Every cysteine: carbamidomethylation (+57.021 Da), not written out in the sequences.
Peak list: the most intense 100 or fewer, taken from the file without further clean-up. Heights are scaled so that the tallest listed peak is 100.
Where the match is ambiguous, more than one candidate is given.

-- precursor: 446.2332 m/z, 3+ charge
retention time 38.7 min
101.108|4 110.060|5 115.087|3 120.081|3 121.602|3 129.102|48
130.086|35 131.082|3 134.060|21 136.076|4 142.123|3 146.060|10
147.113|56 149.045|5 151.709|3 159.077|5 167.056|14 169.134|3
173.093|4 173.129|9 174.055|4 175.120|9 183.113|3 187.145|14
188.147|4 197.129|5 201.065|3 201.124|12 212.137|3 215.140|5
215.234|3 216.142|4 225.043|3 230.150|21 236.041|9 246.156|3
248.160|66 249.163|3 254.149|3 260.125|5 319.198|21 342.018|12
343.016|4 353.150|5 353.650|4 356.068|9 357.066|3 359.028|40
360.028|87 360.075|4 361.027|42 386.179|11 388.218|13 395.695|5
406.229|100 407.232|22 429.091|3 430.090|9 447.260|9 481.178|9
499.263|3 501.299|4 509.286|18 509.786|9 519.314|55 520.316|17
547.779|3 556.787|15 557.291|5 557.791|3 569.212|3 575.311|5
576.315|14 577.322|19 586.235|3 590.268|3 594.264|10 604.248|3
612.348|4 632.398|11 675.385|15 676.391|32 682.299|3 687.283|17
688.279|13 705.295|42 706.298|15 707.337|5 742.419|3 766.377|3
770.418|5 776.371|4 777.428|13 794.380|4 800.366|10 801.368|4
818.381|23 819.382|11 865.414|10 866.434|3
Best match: TW[Dioxidation]RNDLISATK (confidence 90%)
PTMs: dioxidation on W2; Elemental formula: C57H93N17O20; Calculated mass: 1335.6783 Da; Precursor mass error: -0.4 ppm; Cleavages seen: 8 of 10; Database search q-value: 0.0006; From protein: Inter-alpha-trypsin inhibitor heavy chain H2 (ITIH2, P19823); Taxon: Homo sapiens
Matched peaks: 101.108: K immonium | 129.102: y1-H2O | 130.086: y1-NH3 | 131.082: internal SA-CO | 147.113: y1 | 159.077: internal SA | 173.093: internal AT | 173.129: internal IS-CO | 183.113: internal IS-H2O | 201.124: internal IS | 230.150: y2-H2O | 248.160: y2 | 249.163: y2 iso1 | 260.125: internal SAT | 319.198: y3 | 353.150: b5++ | 353.650: b5++ iso1 | 386.179: internal RND | 388.218: y4-H2O | 406.229: y4 | 407.232: y4 iso1 | 499.263: internal RNDL | 501.299: y5-H2O | 509.286: y9++ | 509.786: y9++ iso1 | 519.314: y5 | 520.316: y5 iso1 | 590.268: b4 | 604.248: internal W[Dioxidation]RND | 632.398: y6 | 687.283: b5-H2O | 705.295: b5 | 706.298: b5 iso1 | 800.366: b6-H2O | 801.368: b6-H2O iso1 | 818.381: b6 | 819.382: b6 iso1

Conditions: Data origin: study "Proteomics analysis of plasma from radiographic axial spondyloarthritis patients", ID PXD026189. Sample source (organism): Homo sapiens. Sample details: material: depleted plasma; treatment: adalimumab; clinical group: axial spondyloarthritis, non-responder. The protein sample was treated with trypsin for digestion. Measurements were performed with Q Exactive HF as the instrument.